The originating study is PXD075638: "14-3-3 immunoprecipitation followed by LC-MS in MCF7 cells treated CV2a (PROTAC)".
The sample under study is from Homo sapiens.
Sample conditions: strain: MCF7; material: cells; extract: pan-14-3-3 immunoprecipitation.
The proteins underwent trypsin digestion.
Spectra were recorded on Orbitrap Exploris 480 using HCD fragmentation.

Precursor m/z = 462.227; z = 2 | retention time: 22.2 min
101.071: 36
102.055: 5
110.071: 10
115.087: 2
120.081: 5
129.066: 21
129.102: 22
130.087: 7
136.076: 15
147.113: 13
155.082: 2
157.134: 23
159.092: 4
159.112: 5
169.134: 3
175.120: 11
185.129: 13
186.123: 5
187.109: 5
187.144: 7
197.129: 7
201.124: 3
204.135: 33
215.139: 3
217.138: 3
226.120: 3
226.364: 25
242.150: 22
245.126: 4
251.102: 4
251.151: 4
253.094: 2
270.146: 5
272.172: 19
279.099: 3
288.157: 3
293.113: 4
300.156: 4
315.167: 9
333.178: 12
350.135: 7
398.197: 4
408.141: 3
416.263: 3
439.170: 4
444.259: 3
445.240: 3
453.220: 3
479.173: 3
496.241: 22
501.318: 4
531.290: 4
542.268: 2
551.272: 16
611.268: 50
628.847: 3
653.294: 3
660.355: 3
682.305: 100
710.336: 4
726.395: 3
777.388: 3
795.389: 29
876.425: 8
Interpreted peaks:
ion	m/z
y1 +K	147.11
y2 +G	204.14
y3 +E	333.18
y4 +Y	496.24
y5 +D	611.27
y6 +A	682.31
y7 +L	795.39
y7++	398.20
b2 +GA	129.07
b3 +L	242.15
y1-H2O	129.10
y1-NH3	130.09
y2-H2O	186.12
y2-NH3	187.11
y3-H2O	315.17
a2	101.07
precursor-H2O++	453.22
int. AL-CO	157.13
int. AL	185.13
int. DY-CO	251.10
int. DY	279.10
int. YE	293.11
int. LAD	300.16
int. ADY	350.14
int. DYE	408.14
imm. E	102.06
imm. Y	136.08
Candidate: GALADYEGK - 99%
Backbone bonds with an ion: 7 of 8; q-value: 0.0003; From protein: Zinc finger protein 185 (ZNF185, O15231); Taxon: Homo sapiens; Measured neutral mass: 922.439 Da